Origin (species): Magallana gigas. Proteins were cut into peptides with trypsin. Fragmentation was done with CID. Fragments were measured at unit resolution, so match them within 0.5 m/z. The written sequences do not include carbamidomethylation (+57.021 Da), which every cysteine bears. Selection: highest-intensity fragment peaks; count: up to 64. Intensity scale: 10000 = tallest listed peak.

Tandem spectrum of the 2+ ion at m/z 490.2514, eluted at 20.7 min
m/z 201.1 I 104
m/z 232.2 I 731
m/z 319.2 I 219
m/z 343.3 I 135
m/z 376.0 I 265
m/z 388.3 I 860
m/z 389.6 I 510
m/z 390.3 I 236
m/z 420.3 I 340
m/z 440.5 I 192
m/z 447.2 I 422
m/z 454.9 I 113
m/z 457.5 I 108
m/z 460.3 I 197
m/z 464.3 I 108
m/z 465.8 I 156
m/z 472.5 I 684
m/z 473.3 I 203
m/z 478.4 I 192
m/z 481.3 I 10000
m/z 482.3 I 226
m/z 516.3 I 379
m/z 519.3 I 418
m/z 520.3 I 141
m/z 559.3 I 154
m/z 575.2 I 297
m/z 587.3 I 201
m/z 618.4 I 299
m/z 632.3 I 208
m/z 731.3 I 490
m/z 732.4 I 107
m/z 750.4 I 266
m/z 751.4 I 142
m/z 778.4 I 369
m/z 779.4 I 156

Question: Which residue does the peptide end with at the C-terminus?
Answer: Residue: arginine (R).

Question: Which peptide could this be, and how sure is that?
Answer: QTYAQGVGR
Confidence: confident, 99%

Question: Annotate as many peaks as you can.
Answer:
| m/z | ion |
|---|---|
| 232.2 | y2 |
| 388.3 | y4 |
| 516.3 | y5 |
| 587.3 | y6 |
| 750.4 | y7 |
| 447.2 | b4-NH3 |
| 575.2 | b5-NH3 |
| 632.3 | b6-NH3 |
| 731.3 | b7-NH3 |
| 481.3 | p-H2O++ |
| 751.4 | y7 M+1 |